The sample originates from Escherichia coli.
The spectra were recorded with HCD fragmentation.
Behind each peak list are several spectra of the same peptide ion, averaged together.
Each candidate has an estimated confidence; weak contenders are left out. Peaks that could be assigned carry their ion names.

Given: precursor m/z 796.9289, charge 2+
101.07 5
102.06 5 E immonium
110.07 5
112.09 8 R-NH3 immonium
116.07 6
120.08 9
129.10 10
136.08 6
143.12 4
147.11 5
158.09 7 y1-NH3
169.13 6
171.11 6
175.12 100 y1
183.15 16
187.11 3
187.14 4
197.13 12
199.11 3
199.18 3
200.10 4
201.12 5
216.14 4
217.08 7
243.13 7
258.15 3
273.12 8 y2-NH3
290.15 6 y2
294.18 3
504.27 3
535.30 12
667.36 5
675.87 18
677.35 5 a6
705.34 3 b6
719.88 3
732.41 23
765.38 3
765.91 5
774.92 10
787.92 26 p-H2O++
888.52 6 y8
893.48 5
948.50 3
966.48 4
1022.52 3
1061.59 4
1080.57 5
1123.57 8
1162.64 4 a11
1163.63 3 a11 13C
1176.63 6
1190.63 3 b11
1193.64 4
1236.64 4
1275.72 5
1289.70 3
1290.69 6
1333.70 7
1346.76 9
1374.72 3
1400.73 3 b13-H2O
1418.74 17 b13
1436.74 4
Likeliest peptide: ELPLTESLALTIDR, carrying a sodium ion in place of a proton (+21.982 Da) at an undetermined site (0.90)
Taxon: Escherichia coli